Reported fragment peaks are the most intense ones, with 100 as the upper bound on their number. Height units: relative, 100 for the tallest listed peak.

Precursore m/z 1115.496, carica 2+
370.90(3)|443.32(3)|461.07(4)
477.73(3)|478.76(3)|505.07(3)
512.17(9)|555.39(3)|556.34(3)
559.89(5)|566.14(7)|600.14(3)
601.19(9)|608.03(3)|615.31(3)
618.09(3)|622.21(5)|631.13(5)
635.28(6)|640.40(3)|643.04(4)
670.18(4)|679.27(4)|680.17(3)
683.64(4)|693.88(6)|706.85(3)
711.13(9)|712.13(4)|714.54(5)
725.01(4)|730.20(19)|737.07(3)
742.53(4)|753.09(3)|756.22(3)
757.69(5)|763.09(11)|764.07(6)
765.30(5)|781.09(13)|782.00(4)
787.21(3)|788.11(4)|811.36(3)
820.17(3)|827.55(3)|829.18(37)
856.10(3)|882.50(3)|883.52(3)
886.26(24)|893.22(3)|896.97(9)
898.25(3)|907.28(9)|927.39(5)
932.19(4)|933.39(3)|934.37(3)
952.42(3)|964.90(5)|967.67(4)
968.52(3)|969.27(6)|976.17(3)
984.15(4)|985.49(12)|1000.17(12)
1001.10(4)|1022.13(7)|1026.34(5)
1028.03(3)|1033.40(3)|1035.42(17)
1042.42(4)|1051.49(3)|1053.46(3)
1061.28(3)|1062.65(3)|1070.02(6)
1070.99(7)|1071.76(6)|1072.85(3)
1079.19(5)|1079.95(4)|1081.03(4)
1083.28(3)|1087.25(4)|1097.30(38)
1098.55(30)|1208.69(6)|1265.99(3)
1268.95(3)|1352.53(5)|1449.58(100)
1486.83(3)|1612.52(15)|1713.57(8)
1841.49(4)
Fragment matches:
y3 +YC[Nethylmaleimide]R 566.14
y6 +QAQ 893.22
y11 1352.53
y12 +P 1449.58
y13 +Y 1612.52
y14 +T 1713.57
y15 +Q 1841.49
y16^2+ +Q 985.49
b5 618.09
b6 +Y 781.09
b5-H2O 600.14
b5-NH3 601.19
b6-H2O 763.09
b10-H2O 1061.28
b6-H2O 13C 764.07
b6 13C 782.00
Proposed peptide: FIQQTYPSGGEEQAQYC[Nethylmaleimide]R
P(correct): 0.99
Other possibilities: nothing close
Elemental formula: C97H140N26O33S | Bond coverage: 8 of 17 | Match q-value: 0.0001 | Stretches of unproven order: F1-I2, S8-E12, Q13-Q15, Y16-R18

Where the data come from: Peptides were generated by digestion with trypsin. Tandem mass spectra were obtained on Orbitrap Fusion Lumos by means of CID fragmentation. The fragment scans are low resolution (about ±0.5 m/z).